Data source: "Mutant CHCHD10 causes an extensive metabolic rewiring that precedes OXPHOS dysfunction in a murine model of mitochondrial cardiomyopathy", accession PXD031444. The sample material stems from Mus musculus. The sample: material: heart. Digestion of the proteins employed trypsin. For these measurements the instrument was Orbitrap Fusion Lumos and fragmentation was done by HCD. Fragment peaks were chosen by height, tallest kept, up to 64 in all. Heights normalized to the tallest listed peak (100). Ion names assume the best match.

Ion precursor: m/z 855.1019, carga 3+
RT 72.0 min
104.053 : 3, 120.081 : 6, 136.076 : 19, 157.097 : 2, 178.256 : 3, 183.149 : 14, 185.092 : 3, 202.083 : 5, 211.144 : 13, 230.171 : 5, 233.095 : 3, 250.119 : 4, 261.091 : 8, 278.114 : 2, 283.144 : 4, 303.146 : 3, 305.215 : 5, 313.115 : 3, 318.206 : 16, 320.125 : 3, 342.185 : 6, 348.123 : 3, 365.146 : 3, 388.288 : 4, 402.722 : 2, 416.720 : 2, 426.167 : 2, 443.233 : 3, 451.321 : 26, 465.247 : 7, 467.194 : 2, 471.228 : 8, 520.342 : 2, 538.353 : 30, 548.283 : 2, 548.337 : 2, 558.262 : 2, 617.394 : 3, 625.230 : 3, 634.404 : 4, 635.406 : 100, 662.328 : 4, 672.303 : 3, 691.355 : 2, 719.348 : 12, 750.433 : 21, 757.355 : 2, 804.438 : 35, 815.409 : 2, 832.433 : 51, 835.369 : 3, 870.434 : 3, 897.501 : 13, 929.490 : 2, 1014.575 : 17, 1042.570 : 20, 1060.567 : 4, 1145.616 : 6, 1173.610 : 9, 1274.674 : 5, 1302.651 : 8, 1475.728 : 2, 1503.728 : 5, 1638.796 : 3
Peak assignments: 451.321 (y1 +K(+304.21)), 538.353 (y2 +S), 635.406 (y3 +P), 318.206 (y3 2+), 750.433 (y4 +D), 897.501 (y5 +F), 1060.567 (y6 +Y), 548.283 (b4), 662.328 (b5 +N), 719.348 (b6 +G), 832.433 (b7 +L), 416.720 (b7 2+), 929.490 (b8 +P), 465.247 (b8 2+), 1042.570 (b9 +I), 1173.610 (b10 +M), 1302.651 (b11 +E), 1503.728 (b13 +SN), 520.342 (y2-H2O), 617.394 (y3-H2O), 303.146 (b2-NH3), 815.409 (b7-NH3), 691.355 (a6), 804.438 (a7), 1014.575 (a9), 1145.616 (a10), 1475.728 (a13), 157.097 (internal-PS-CO), 183.149 (internal-LP-CO), 185.092 (internal-PS), 202.083 (internal-SN), 211.144 (internal-LP), 233.095 (internal-ME-CO), 250.119 (internal-NY-CO), 261.091 (internal-ME), 278.114 (internal-NY), 342.185 (internal-PIM), 348.123 (internal-MES), 365.146 (internal-SNY), 426.167 (internal-YFD), 471.228 (internal-PIME), 558.262 (internal-PIMES), 672.303 (internal-PIMESN), 104.053 (immonium M), 120.081 (immonium F), 136.076 (immonium Y), 305.215 (whole tag)
Top candidate: YREVNGLPIMESNYFDPSK(+304.21) [99%]
Mods: a TMTpro tag on K19 | Molecular formula: C109[13C]7H176N26[15N]2O35S | Explained intensity: 90% | Neutral mass: 2562.284 Da